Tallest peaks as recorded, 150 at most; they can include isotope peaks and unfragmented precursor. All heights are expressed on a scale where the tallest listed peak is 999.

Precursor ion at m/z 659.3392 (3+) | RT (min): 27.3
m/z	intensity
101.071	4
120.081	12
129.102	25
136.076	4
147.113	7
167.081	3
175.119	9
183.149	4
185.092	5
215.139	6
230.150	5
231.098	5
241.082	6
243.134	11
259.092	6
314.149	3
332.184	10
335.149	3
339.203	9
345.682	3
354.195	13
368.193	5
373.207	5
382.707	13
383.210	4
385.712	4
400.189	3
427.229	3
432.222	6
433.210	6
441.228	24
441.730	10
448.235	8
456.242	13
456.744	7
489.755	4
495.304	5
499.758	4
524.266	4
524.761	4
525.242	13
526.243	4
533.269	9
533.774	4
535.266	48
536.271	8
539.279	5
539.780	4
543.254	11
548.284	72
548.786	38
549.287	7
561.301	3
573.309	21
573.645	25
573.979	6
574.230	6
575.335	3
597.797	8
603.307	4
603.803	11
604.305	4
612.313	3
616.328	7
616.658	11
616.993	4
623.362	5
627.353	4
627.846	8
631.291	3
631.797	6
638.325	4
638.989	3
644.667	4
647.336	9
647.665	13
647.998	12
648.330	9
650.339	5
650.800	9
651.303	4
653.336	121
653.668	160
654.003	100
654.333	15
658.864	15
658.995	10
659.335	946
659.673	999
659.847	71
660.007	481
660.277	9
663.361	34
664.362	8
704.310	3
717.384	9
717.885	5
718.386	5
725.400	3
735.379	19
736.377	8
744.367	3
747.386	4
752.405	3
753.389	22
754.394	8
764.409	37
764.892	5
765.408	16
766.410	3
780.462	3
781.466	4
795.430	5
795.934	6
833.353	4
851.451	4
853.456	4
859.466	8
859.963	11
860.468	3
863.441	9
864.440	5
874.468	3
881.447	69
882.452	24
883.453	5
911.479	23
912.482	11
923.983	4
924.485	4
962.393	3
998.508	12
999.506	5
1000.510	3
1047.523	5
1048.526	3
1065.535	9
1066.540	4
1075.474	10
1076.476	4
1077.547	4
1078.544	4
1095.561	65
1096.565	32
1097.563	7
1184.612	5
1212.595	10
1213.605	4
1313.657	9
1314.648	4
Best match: EEQRPIQPSFTKSLC[+57.0215]R [0.99]
Mods: carbamidomethylation on C15 | Mass error: +0.6 ppm | Bonds covered: 14 of 15 | Observed mass: 1974.996 Da
Assigned peaks:
| m/z | ion |
|---|---|
| 659.673 | prec^3+ isotope |
| 659.335 | prec^3+ |
| 660.007 | prec^3+ 2nd isotope |
| 653.668 | prec-NH3^3+ |
| 653.336 | prec-H2O^3+ |
| 654.003 | prec-NH3^3+ isotope |
| 548.284 | y(9)^2+ |
| 881.447 | b(7) |
| 1095.561 | y(9) |
| 535.266 | y(4) |
| 548.786 | y(9)^2+ isotope |
| 764.409 | y(6) |
| 663.361 | y(5) |
| 1096.565 | y(9) isotope |
| 573.645 | y(14)^3+ isotope |
| 441.228 | b(7)^2+ |
| 882.452 | b(7) isotope |
| 911.479 | y(7) |
| 753.389 | b(6) |
| 573.309 | y(14)^3+ |
| 735.379 | b(6)-H2O |
| 765.408 | y(6) isotope |
| 654.333 | prec-NH3^3+ 2nd isotope |
| 456.242 | y(7)^2+ |
| 525.242 | b(4)-H2O |
| 382.707 | y(6)^2+ |
| 998.508 | y(8) |
| 120.081 | immonium F |
| 603.803 | y(10)-NH3^2+ |
| 616.658 | y(15)^3+ isotope |
| 543.254 | b(4) |
| 912.482 | y(7) isotope |
| 859.963 | y(14)^2+ isotope |
| 332.184 | y(5)^2+ |
| 441.730 | b(7)^2+ isotope |
| 1212.595 | b(10) |
| 339.203 | internal-PIQ |
| 717.384 | y(12)^2+ |
| 175.119 | y(1) |
| 863.441 | b(7)-H2O |
| 533.269 | b(9)^2+ |
| 1065.535 | b(9) |
| 1313.657 | b(11) |
| 754.394 | b(6) isotope |
| 859.466 | y(14)^2+ |
| 736.377 | b(6)-H2O isotope |
| 664.362 | y(5) isotope |
| 448.235 | y(3) |
| 536.271 | y(4) isotope |
| 597.797 | b(10)-H2O^2+ |
| 456.744 | y(7)^2+ isotope |
| 1097.563 | y(9) 2nd isotope |
| 549.287 | y(9)^2+ 2nd isotope |
| 616.328 | y(15)^3+ |
| 432.222 | b(7)-H2O^2+ |
| 241.082 | b(2)-H2O |
| 259.092 | b(2) |
| 573.979 | y(14)^3+ 2nd isotope |
| 433.210 | internal-PSFT |
| 795.934 | y(13)^2+ isotope |
| 368.193 | b(6)-H2O^2+ |
| 717.885 | y(12)^2+ isotope |
| 764.892 | b(13)^2+ |
| 539.279 | y(9)-H2O^2+ |
| 795.430 | y(13)^2+ |
| 185.092 | internal-PS |
| 1047.523 | b(9)-H2O |
| 883.453 | b(7) 2nd isotope |
| 864.440 | b(7)-H2O isotope |
| 1184.612 | a(10) |
| 230.150 | internal-TK |
| 999.506 | y(8) isotope |
| 231.098 | a(2) |
| 495.304 | internal-QRPI |
| 718.386 | y(12)^2+ 2nd isotope |
| 604.305 | y(10)-NH3^2+ isotope |
| 524.266 | b(9)-H2O^2+ |
| 924.485 | y(15)^2+ isotope |
| 603.307 | y(10)-H2O^2+ |
| 1066.540 | b(9) isotope |
| 1078.544 | y(9)-NH3 |
| 524.761 | b(9)-NH3^2+ |
| 923.983 | y(15)^2+ |
| 853.456 | a(7) |
| 499.758 | y(8)^2+ |
| 539.780 | y(9)-H2O^2+ isotope |
| 383.210 | y(6)^2+ isotope |
| 616.993 | y(15)^3+ 2nd isotope |
| 1213.605 | b(10) isotope |
| 526.243 | b(4)-H2O isotope |
| 489.755 | b(8)^2+ |
| 1077.547 | y(9)-H2O |
| 747.386 | y(6)-NH3 |
| 533.774 | b(9)^2+ isotope |
| 101.071 | immonium Q |
| 612.313 | y(10)^2+ |
| 335.149 | y(2) |
| 766.410 | y(6) 2nd isotope |
| 860.468 | y(14)^2+ 2nd isotope |
| 561.301 | internal-PSFTK |
| 1048.526 | b(9)-H2O isotope |
| 1000.510 | y(8) 2nd isotope |
| 167.081 | internal-PS-H2O |

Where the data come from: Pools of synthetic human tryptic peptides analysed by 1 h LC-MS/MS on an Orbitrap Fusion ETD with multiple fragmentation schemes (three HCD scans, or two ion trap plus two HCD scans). Sample conditions: run type: standard. Peptides were fragmented with HCD. Material: synthetic peptides.